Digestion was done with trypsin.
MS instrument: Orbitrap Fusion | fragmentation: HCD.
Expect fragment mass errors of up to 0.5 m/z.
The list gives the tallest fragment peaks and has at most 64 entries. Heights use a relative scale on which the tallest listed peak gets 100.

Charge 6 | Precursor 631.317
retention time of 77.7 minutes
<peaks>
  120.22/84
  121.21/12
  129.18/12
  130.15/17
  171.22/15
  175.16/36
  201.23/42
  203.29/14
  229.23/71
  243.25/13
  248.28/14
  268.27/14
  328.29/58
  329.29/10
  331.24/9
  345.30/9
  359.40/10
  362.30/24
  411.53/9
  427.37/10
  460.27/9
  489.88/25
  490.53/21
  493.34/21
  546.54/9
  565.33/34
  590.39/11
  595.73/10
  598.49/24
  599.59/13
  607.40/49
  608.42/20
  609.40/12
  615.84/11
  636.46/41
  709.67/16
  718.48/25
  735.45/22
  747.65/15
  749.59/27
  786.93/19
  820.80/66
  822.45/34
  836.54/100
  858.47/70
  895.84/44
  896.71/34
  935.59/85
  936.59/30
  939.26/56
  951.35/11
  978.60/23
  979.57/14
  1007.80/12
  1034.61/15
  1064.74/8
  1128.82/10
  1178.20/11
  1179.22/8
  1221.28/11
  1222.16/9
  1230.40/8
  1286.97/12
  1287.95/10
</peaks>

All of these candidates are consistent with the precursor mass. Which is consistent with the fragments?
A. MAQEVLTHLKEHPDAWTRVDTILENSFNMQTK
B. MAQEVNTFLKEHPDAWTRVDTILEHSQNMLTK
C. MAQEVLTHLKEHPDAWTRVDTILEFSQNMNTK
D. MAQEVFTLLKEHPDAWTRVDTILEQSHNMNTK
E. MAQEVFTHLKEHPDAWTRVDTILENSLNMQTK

C
How many b and y ions match? 16 for A, 10 for B, 22 for C, 12 for D and 8 for E.

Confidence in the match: very strong
Annotation: 248.28 (y2) | 362.30 (y3) | 493.34 (y4) | 607.40 (y5) | 735.45 (y6) | 822.45 (y7) | 203.29 (b2) | 331.24 (b3) | 460.27 (b4) | 786.93 (b20(3+)) | 1230.40 (b21(2+)) | 1286.97 (b22(2+)) | 858.47 (b22(3+)) | 895.84 (b23(3+)) | 939.26 (b24(3+)) | 129.18 (y1-H2O) | 130.15 (y1-NH3) | 345.30 (y3-NH3) | 590.39 (y5-NH3) | 1221.28 (b21-H2O(2+)) | 175.16 (a2) | 820.80 (b21(3+) or y14(2+)) | 120.22 (imm. F) | 608.42 (y5 iso1)